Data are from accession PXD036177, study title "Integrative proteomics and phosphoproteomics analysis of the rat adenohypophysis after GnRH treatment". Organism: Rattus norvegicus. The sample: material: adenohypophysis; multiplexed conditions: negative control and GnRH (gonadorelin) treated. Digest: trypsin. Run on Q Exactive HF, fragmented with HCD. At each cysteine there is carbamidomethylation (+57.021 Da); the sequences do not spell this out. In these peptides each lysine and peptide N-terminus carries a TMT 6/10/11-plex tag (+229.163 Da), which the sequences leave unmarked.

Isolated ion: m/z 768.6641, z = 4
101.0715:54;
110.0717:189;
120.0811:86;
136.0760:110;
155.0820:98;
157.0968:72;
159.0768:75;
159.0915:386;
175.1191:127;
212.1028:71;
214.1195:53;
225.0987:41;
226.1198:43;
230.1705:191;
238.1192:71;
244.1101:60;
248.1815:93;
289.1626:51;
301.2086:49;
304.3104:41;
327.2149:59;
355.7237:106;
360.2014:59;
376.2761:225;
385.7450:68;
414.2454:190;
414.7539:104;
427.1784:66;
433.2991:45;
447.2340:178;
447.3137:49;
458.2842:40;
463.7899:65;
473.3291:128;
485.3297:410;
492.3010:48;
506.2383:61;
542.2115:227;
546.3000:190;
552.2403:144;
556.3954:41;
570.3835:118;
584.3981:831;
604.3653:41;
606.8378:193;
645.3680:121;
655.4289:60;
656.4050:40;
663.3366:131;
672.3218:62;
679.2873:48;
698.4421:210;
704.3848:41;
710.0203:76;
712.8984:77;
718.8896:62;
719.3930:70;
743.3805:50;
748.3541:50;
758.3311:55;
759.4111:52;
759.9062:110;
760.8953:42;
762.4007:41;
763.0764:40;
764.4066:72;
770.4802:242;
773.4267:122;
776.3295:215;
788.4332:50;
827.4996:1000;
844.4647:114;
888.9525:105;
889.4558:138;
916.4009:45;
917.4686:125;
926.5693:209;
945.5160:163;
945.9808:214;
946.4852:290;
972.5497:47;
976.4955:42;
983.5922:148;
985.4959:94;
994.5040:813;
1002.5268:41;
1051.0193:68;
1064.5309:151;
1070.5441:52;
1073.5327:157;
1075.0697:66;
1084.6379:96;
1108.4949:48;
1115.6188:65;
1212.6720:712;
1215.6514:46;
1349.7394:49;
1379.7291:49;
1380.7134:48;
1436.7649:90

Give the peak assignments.
m/z 101.0715: imm Q
m/z 110.0717: imm H
m/z 155.0820: int PG
m/z 157.0968: int GV
m/z 159.0768: int GT
m/z 159.0915: imm W
m/z 175.1191: y1
m/z 212.1028: int PGG
m/z 214.1195: int GVG
m/z 225.0987: int SH
m/z 226.1198: int PQ
m/z 230.1705: whole tag
m/z 244.1101: int WG
m/z 289.1626: y3
m/z 301.2086: b1
m/z 360.2014: y4
m/z 447.2340: y5
m/z 485.3297: b3
m/z 546.3000: y6
m/z 552.2403: int PGGPQD
m/z 584.3981: b4
m/z 606.8378: y13++
m/z 645.3680: y7
m/z 663.3366: y21+++
m/z 718.8896: y15++
m/z 719.3930: y15++ M+1
m/z 764.4066: prec-NH3++++
m/z 770.4802: b5
m/z 773.4267: y8
m/z 827.4996: b6
m/z 844.4647: y9
m/z 888.9525: y18++
m/z 889.4558: y18++ M+1
m/z 917.4686: y19++
m/z 926.5693: b7
m/z 945.5160: y10
m/z 945.9808: y20++
m/z 946.4852: y20++ M+1
m/z 983.5922: b8
m/z 985.4959: y21-H2O++
m/z 994.5040: y21++
m/z 1064.5309: y23-H2O++
m/z 1073.5327: y23++
m/z 1084.6379: b9
m/z 1115.6188: y12
m/z 1212.6720: y13
m/z 1349.7394: y14
m/z 1436.7649: y15

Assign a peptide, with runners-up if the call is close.
ALAVWGVGTPGGPQDSHPGLTAQVVSAGGR
Match confidence: 99%
Competing matches: n/a

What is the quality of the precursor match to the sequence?
The calculated m/z is 768.6611, so the error is +4.0 ppm.

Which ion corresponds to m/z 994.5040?
The peak at m/z 994.5040 belongs to y21++, i.e. the last 21 residues (PGGPQDSHPGLTAQVVSAGGR), charge 2+.